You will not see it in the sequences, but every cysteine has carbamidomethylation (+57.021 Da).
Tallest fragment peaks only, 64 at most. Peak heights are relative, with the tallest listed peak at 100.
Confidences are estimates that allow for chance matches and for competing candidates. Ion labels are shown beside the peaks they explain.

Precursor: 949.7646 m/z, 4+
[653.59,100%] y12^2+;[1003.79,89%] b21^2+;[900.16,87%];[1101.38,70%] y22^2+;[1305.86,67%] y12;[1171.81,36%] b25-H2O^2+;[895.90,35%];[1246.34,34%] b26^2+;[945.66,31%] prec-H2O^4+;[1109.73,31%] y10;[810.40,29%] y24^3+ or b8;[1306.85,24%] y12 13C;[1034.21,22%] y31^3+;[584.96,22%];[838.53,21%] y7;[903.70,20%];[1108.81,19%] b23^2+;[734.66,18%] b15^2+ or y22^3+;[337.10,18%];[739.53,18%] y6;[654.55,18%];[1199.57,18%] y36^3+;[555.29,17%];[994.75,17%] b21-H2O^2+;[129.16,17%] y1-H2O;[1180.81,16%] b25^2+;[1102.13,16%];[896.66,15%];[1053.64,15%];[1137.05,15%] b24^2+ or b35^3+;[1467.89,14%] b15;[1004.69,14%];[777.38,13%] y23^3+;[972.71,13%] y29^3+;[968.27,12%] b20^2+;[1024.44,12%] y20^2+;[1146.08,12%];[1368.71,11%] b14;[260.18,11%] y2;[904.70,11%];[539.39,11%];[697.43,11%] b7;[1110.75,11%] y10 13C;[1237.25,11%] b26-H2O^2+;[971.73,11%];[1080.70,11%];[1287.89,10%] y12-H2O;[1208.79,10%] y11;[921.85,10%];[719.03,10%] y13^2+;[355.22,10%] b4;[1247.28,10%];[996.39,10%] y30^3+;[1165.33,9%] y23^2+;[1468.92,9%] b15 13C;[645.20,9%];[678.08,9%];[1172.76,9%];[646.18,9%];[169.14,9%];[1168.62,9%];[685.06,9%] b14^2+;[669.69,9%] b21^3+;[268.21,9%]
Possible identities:
* LSPGDKVIAGESVDVKPGNAAPIGSMPVGTIVHNVELK | high
Modifications: none | Formula: C167H279N45O53S | Share of listed intensity explained: 68% | Cleavages seen: 19 of 37 | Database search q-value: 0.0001 | Observed mass: 3795.029 Da | Order not shown by the fragments: L1-S2, P3-G4, D5-V7, G10-D14, P17-G18, N19-A20, P22-I23, G24-S25, G29-I31, H33-E36, L37-K38

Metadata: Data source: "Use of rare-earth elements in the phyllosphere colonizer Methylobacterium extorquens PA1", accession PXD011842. Species of origin: Methylorubrum extorquens PA1. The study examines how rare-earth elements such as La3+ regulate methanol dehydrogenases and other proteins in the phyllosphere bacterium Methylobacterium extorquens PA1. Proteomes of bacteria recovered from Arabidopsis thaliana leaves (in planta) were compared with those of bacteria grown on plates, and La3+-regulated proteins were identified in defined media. Sample details: strain: PA1; material: bacterial cells. Proteins were digested with trypsin. Data were collected with HCD fragmentation on Orbitrap Fusion. The fragment scans are low resolution (about ±0.5 m/z).